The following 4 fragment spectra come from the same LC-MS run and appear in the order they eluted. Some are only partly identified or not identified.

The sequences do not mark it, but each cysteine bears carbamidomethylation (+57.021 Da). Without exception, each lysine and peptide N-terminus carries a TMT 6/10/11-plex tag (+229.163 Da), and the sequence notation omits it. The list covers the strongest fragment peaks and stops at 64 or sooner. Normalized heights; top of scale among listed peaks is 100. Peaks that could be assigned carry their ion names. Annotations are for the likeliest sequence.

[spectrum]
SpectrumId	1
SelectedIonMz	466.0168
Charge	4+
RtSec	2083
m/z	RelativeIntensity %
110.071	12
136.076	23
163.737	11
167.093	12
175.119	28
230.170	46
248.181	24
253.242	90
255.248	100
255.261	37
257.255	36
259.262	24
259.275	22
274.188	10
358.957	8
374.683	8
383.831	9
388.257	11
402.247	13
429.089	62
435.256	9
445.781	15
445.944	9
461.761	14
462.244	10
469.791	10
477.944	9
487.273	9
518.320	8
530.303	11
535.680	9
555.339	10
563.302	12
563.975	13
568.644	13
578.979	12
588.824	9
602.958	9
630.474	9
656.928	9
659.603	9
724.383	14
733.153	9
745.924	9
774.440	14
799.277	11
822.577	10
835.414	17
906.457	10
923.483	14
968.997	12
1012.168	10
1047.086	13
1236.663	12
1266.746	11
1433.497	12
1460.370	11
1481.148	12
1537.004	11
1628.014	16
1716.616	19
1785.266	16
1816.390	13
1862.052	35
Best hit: no confident match
Observed mass: 1860.038 Da

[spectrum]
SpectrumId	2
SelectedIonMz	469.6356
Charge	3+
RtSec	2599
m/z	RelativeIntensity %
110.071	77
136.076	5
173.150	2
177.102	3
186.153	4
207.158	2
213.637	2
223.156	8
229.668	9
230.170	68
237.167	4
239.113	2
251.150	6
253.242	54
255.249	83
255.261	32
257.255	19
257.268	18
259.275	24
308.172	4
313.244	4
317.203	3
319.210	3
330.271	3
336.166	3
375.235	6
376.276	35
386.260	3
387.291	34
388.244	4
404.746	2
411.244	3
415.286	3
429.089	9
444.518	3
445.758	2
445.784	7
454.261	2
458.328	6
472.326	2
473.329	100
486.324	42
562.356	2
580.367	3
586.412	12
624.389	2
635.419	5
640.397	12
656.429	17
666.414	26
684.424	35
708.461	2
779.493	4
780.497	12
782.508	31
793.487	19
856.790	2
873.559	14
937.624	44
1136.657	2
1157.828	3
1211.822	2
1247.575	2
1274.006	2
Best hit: unidentified
Observed mass: 1405.885 Da

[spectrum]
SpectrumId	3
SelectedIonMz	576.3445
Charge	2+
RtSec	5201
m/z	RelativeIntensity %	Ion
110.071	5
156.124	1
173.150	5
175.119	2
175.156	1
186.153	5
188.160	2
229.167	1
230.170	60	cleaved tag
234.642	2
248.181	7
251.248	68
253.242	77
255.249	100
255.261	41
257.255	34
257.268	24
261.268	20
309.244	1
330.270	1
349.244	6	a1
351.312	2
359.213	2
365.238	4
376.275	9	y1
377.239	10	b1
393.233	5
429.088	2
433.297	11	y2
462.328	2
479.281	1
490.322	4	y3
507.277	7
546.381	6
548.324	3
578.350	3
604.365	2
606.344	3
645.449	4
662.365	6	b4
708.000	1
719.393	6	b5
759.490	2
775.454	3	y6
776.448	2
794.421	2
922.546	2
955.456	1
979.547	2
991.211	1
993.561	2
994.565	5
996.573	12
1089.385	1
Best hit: FGDLGGK
Conf.: 25%
Alternatives: FGDIGGK 25%
The I/L forms fit the peaks equally well.
Observed mass: 1150.674 Da

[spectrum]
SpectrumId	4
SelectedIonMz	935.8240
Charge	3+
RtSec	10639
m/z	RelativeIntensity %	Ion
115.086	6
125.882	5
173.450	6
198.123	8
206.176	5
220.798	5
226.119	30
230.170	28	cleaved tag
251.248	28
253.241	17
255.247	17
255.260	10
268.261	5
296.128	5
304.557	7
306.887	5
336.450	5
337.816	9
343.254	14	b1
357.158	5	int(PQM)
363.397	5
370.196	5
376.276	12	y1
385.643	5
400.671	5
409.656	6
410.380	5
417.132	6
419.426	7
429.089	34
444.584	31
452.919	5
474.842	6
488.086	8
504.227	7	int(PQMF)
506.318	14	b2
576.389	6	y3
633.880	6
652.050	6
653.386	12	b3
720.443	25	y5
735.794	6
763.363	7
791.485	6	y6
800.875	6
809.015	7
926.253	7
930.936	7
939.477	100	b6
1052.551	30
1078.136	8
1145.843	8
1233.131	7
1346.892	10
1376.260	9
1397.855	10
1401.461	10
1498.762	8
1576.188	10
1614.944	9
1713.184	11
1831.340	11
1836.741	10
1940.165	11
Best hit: IYFGNDIPQMFVDSGTAGSSIK
Conf.: 90%
Modified residues: only the fixed ones | Mass error: +1.5 ppm | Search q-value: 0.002 | Observed mass: 2804.450 Da

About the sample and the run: The sample under study is from Cyprinodon variegatus. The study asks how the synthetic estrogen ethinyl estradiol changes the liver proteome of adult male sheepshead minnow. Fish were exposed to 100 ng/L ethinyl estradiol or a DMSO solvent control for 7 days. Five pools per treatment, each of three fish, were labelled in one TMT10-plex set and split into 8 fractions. Experimental condition: run type: fraction series; material: liver; sex: male; TMT mix: 5 ethinyl estradiol 100 ng/L pools and 5 solvent control (DMSO) pools; time: 7 days exposure. Proteins were digested with trypsin. Note that the instrument was LTQ Orbitrap Elite.